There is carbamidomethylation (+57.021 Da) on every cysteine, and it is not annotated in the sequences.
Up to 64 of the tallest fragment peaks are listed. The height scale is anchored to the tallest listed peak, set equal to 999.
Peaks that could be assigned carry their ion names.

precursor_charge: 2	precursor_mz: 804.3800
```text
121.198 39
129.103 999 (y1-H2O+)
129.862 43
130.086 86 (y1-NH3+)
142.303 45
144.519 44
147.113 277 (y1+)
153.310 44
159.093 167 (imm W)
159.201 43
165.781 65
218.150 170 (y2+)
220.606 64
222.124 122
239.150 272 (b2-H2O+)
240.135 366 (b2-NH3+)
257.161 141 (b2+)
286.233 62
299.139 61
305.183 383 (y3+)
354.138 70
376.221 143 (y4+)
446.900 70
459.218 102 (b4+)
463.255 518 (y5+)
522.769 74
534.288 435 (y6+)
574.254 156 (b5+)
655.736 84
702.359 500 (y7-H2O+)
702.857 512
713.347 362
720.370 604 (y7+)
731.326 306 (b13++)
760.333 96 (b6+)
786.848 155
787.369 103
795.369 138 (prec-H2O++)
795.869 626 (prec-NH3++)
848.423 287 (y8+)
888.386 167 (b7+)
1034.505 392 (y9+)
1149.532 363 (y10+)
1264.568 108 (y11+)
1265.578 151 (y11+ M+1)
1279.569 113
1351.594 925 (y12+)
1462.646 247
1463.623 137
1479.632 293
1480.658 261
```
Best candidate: KQSDDWQWASASAK
Match probability: 0.99
Modified residues: none | Monoisotopic mass: 1606.7376 Da | Share of listed intensity explained: 74% | Backbone bonds with an ion: 12 of 13 | Protein's organism: Homo sapiens

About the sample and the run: Source organism: Homo sapiens. Fragmentation technique: HCD.